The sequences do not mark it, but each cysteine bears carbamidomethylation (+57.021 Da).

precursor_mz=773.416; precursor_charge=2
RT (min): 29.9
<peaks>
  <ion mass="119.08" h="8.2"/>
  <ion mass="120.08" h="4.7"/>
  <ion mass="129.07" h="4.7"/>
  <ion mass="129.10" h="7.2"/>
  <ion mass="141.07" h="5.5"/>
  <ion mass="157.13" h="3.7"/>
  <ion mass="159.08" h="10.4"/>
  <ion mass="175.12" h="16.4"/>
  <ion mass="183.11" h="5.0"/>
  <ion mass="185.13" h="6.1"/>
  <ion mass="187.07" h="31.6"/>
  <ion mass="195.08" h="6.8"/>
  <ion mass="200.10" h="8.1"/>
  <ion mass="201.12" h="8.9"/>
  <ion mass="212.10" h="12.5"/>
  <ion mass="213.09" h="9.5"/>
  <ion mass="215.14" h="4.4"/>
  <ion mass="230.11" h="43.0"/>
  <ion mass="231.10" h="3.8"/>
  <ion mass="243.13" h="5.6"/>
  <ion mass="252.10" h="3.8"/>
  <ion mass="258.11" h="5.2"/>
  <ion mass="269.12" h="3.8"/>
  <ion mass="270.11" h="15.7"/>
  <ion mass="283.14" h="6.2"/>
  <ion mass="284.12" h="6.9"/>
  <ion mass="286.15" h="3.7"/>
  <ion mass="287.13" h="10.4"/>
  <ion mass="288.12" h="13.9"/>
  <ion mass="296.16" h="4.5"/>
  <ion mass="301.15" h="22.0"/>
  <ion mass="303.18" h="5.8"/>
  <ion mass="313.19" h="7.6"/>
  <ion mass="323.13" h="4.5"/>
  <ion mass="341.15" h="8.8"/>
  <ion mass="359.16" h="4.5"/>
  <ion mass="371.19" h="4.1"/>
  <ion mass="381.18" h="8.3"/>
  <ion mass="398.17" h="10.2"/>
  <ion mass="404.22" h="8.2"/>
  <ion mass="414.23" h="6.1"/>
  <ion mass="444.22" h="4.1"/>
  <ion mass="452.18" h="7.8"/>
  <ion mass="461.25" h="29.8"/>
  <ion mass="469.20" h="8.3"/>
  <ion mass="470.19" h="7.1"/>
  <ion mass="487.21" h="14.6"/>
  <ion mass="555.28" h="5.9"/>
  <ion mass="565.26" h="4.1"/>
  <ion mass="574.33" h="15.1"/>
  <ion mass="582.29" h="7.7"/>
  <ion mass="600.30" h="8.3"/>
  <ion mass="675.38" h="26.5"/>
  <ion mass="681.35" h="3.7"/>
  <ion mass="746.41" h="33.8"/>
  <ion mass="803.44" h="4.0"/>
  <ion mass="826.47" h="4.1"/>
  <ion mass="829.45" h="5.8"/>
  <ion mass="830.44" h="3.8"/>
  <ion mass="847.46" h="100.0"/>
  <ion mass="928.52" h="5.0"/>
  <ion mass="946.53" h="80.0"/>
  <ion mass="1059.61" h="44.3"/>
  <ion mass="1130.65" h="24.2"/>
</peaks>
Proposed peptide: GETQALVTATLGTQR - 99%
PTMs: none; Calculated mass: 1544.8158 Da; Explained intensity: 87%; Bond coverage: 13 of 14; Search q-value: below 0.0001; Source protein: Polyribonucleotide nucleotidyltransferase (pnp, B6ENE6)
Identified fragments: 847.46 y_8+ | 946.53 y_9+ | 1059.61 y_10+ | 230.11 int. TQ | 746.41 y_7+ | 187.07 b_2+ | 461.25 y_4+ | 675.38 y_6+ | 1130.65 y_11+ | 301.15 int. TQA | 175.12 y_1+ | 270.11 b_3-H2O+ | 574.33 y_5+ | 487.21 b_5+ | 288.12 b_3+ | 212.10 int. TQ-H2O | 159.08 a_2+ | 287.13 int. GTQ | 398.17 b_4-H2O+ | 213.09 int. ET-H2O | 201.12 int. VT | 341.15 int. ETQ-H2O | 600.30 b_6+ | 469.20 b_5-H2O+ | 404.22 y_3+ | 200.10 int. QA | 582.29 b_6-H2O+ | 313.19 int. QAL | 470.19 b_5-NH3+ | 283.14 int. TQA-H2O | 414.23 int. TQAL | 185.13 int. AL | 829.45 y_8-H2O+ | 303.18 y_2+ | 183.11 int. VT-H2O | 928.52 y_9-H2O+ | 359.16 int. ETQ | 215.14 int. TL | 444.22 y_4-NH3+ | 269.12 int. GTQ-H2O | 830.44 y_8-NH3+ | 231.10 int. ET | 286.15 y_2-NH3+ | 157.13 int. AL-CO | 681.35 b_7-H2O+

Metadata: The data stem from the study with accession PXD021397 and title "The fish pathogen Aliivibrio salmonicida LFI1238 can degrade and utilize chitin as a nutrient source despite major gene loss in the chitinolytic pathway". This sample is of Aliivibrio salmonicida LFI1238 origin. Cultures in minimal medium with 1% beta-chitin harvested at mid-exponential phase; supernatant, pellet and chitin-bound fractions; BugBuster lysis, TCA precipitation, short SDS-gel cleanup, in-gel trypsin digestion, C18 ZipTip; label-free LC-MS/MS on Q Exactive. Conditions of this sample: strain: LFI1238; medium: minimal medium with 1% beta-chitin as sole carbon source; time: mid-exponential phase. The digestion used trypsin. Run on Q Exactive, fragmented with HCD.